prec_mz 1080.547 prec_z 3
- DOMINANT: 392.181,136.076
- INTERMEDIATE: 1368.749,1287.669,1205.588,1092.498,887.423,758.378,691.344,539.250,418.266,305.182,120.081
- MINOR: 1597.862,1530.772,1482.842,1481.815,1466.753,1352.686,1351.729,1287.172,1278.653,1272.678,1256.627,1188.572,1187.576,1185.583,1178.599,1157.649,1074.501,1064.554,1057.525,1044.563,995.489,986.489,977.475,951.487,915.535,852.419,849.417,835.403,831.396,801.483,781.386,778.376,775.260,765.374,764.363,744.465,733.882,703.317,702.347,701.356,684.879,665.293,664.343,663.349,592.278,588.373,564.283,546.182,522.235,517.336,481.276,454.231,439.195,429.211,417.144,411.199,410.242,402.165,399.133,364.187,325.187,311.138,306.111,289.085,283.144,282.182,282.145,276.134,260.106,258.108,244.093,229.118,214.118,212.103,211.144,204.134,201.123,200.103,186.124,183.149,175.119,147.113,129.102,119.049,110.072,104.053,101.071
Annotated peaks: y1 +K at 147.11 | y2 +G at 204.13 | y3 +T at 305.18 | y4 +L at 418.27 | y5 +V at 517.34 | y6 +A at 588.37 | y8 +GV at 744.47 | y9 +G at 801.48 | y10 +N at 915.54 | y11 +E at 1044.56 | y12 +I at 1157.65 | y14 +PN at 1368.75 | y14++ at 684.88 | y25++ at 1287.17 | b2 +(fo)-SI at 229.12 | b3 +Y at 392.18 | b4 +F at 539.25 | b6 +QP at 764.36 | y1-H2O at 129.10 | y2-H2O at 186.12 | y14-NH3 at 1351.73 | y21-NH3++ at 1064.55 | y25-NH3++ at 1278.65 | a2 at 201.12 | a3 at 364.19 | internal LP-CO at 183.15 | internal AQ at 200.10 | internal LP at 211.14 | internal PN at 212.10 | internal GGV at 214.12 | internal QD at 244.09 | internal FQ at 276.13 | internal PPS at 282.15 | internal YF-CO at 283.14 | internal YF at 311.14 | internal LPN at 325.19 | internal SAQD at 402.17 | internal PPSF at 429.21 | internal YFQ at 439.20 | internal QDLP at 454.23 | internal PPSFY at 592.28 | internal PPSFYV at 691.34 | immonium Q at 101.07 | immonium F at 120.08 | immonium Y at 136.08
Proposed peptide: (fo)-SIYFQPPSFYVSAQDLPNIENGGVAVLTGK
Probability: 85%
Also possible: S(fo)IYFQPPSFYVSAQDLPNIENGGVAVLTGK (confidence 5%)
Same sequence; the site is what is uncertain.
PTMs: formylation on the N-terminus | Formula: C149H223N35O46 | Explained intensity: 63% | Source protein: Apoptosis-inducing factor 1, mitochondrial (Aifm1, Q9Z0X1) | Species: Mus musculus | Observed mass: 3238.619 Da

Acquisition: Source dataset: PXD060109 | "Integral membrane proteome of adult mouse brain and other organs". The sample comes from Mus musculus. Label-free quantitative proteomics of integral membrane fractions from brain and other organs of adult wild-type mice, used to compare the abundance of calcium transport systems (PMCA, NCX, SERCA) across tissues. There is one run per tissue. Recorded for this sample: genotype: wild type; material: heart; extract: integral membrane fraction (carbonate-extracted); time: adult. Protease used: trypsin.